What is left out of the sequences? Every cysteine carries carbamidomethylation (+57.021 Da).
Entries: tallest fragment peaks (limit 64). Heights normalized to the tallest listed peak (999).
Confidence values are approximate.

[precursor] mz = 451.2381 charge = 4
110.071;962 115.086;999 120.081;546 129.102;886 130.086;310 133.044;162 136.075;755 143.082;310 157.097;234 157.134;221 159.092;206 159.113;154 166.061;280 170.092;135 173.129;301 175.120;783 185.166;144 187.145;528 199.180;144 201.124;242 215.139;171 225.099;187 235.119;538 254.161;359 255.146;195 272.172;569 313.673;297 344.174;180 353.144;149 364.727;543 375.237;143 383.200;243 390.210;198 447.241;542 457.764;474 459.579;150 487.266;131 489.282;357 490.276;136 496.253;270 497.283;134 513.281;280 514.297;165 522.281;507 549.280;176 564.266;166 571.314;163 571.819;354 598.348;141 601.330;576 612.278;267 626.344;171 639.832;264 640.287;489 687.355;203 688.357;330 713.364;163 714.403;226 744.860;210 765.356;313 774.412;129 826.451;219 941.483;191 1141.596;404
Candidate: AAGVQPHSLDLSHNSLR
How sure: 99%
Chemical formula: C76H124N26O25
Share of listed intensity explained: 27%
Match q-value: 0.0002
Organism: Homo sapiens
Precursor neutral mass: 1800.923 Da
Termini: one end was not made by the enzyme
Annotated peaks:
imm(H)	110.071
a2	115.086
b2	143.082
y1	175.120
y5²⁺	313.673
y3	375.237
y4	489.282
y5	626.344
y11²⁺	639.832
y12²⁺	688.357
y6	713.364
y7	826.451
y8	941.483
y10	1141.596

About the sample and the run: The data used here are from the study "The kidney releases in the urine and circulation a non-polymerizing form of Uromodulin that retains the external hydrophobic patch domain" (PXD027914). Material from Homo sapiens was analysed. Sample details: material: urine; method: Orbitrap Exploris 480, FAIMS 3 compensation voltages, 180 min gradient. Peptides were generated by digestion with trypsin. Fragmentation = HCD.